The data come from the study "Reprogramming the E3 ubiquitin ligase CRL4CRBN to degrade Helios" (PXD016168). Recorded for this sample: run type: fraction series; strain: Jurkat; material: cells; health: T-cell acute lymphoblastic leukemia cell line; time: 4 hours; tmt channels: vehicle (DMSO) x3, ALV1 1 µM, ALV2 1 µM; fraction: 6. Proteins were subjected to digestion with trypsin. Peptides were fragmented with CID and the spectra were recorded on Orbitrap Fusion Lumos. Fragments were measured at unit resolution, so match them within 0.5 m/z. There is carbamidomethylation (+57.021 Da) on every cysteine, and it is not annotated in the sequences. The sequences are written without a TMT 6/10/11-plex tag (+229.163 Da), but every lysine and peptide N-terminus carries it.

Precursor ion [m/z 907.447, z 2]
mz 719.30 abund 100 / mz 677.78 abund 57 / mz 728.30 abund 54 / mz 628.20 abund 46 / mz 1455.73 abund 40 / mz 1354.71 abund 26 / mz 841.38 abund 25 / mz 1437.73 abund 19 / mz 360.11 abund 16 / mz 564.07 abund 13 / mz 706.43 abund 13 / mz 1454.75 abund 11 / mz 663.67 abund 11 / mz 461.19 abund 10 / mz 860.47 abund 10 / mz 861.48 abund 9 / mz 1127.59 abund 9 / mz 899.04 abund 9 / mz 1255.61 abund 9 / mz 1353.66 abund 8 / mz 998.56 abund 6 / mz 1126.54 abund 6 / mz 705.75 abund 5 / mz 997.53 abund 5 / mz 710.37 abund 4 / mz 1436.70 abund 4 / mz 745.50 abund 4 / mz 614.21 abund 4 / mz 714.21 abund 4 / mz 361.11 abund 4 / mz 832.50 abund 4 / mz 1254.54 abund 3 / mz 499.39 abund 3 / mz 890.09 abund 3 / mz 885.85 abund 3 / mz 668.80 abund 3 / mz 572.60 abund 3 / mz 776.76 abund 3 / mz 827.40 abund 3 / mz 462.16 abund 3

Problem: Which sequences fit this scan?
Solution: GLTMLDHEQVTPED (0.99)

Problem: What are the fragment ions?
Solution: y(3)+ 360.11; y(4)+ 461.19; b(5)+ 745.50; b(6)+ 860.47; b(7)+ 997.53; b(7)++ 499.39; b(8)+ 1126.54; b(8)++ 564.07; b(9)+ 1254.54; b(9)++ 628.20; b(10)+ 1353.66; b(10)++ 677.78; b(11)+ 1454.75; b(11)++ 728.30; b(13)++ 841.38; b(4)-H2O+ 614.21; b(11)-H2O+ 1436.70; b(11)-NH3+ 1437.73; a(6)+ 832.50; y(3)+ iso1 361.11; y(4)+ iso1 462.16

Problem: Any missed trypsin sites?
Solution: Zero missed sites.